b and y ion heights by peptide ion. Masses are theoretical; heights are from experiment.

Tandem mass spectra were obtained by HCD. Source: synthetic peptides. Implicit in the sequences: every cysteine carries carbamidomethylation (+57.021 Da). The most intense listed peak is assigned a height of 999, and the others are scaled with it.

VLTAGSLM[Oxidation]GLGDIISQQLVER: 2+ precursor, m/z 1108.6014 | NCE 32
175.119	259	y1
213.160	257	b2
304.162	248	y2
314.207	160	b3
403.230	276	y3
442.266	52	b5
516.314	215	y4
529.298	90	b6
642.382	37	b7
644.373	210	y5
772.431	207	y6
789.417	41	b8
846.439	61	b9
859.463	812	y7
959.523	32	b10
972.547	470	y8
1085.631	314	y9
1131.571	36	b12
1200.658	194	y10
1257.680	999	y11
1370.764	151	y12
1427.785	621	y13
1574.821	192	y14
1687.905	50	y15
1774.937	45	y16
1831.958	46	y17

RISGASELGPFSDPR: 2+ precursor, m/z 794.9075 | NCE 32
175.119	59	y1
272.172	999	y2
357.224	3	b3
701.358	19	b7
814.442	4	b8
871.463	10	b9
888.457	5	y8
1115.584	3	b11
1202.616	4	b12
1317.643	471	b13
1319.623	103	y13
1432.707	6	y14

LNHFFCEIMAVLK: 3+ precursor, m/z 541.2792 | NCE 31
147.113	207	y1
228.134	11	b2
260.197	389	y2
281.175	51	y5++
330.169	26	b5++
337.717	27	y6++
359.265	168	y3
365.193	196	b3
410.184	65	b6++
430.302	430	y4
474.705	90	b7++
482.254	30	y8++
512.262	227	b4
531.247	23	b8++
561.343	999	y5
659.330	286	b5
674.427	448	y6
697.852	15	y11++
754.873	26	y12++
803.470	250	y7
819.361	145	b6
948.403	435	b7
963.500	65	y8
1061.487	75	b8
1110.569	16	y9
1257.637	9	y10
1263.565	15	b10

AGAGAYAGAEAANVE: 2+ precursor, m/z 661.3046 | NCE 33
129.066	123	b2
148.060	999	y1
200.103	161	b3
247.129	741	y2
257.124	418	b4
328.162	378	b5
361.172	45	y3
432.209	27	y4
491.225	388	b6
503.246	45	y5
562.262	301	b7
619.283	218	b8
690.321	213	b9
760.347	31	y8
819.363	605	b10
890.400	553	b11
961.437	369	b12
1075.480	312	b13
1174.549	47	b14

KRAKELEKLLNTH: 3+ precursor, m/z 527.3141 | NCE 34
156.077	999	y1
242.671	11	b4++
257.124	207	y2
285.203	27	b2
299.171	15	y5++
307.193	51	b5++
356.240	26	b3
363.219	123	y6++
363.735	150	b6++
371.167	178	y3
427.740	27	y7++
428.256	224	b7++
484.251	277	y4
484.335	62	b4
492.303	387	b8++
548.846	302	b9++
597.336	334	y5
605.388	134	b10++
613.378	190	b5
648.370	29	y11++
662.409	83	b11++
712.933	186	b12++
725.430	141	y6
726.462	139	b6
854.473	44	y7
855.505	314	b7
967.557	11	y8
983.600	31	b8
1209.768	8	b10

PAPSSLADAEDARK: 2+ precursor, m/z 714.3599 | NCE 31
147.113	5	y1
169.097	103	b2
266.150	8	b3
303.214	7	y2
353.182	18	b4
374.251	109	y3
440.214	14	b5
489.278	24	y4
494.757	5	y9++
538.273	36	y10++
553.298	16	b6
581.789	39	y11++
618.321	23	y5
624.335	14	b7
630.315	999	y12++
641.307	6	b13++
665.833	120	y13++
689.358	107	y6
739.362	17	b8
804.385	103	y7
810.399	3	b9
875.422	160	y8
939.442	4	b10
988.506	56	y9
1054.469	19	b11
1075.538	70	y10
1162.570	65	y11
1259.623	137	y12
1330.660	13	y13

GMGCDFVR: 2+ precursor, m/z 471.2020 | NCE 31
175.119	91	y1
189.069	120	b2
246.091	20	b3
274.187	40	y2
348.660	22	y5++
377.171	7	y6++
421.256	140	y3
442.691	27	y7++
536.283	236	y4
696.313	117	y5
753.335	999	y6

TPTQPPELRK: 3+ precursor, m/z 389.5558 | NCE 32
147.113	40	y1
199.108	245	b2
208.653	85	y3++
300.155	26	b3
303.214	61	y2
321.700	194	y5++
370.227	833	y6++
416.298	416	y3
428.214	170	b4
434.256	10	y7++
484.780	42	y8++
525.267	36	b5
533.306	47	y9++
545.341	294	y4
642.393	751	y5
739.446	999	y6
867.505	52	y7
968.552	49	y8

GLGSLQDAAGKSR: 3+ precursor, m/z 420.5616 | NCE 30
171.113	339	b2
175.119	59	y1
224.137	30	y4++
228.134	54	b3
259.656	58	y5++
262.151	121	y2
295.174	74	y6++
315.166	8	b4
352.688	44	y7++
390.246	50	y3
416.717	204	y8++
447.267	374	y4
473.259	330	y9++
516.775	124	y10++
518.305	466	y5
545.286	706	y11++
589.342	525	y6
704.369	999	y7
832.427	489	y8
945.511	41	y9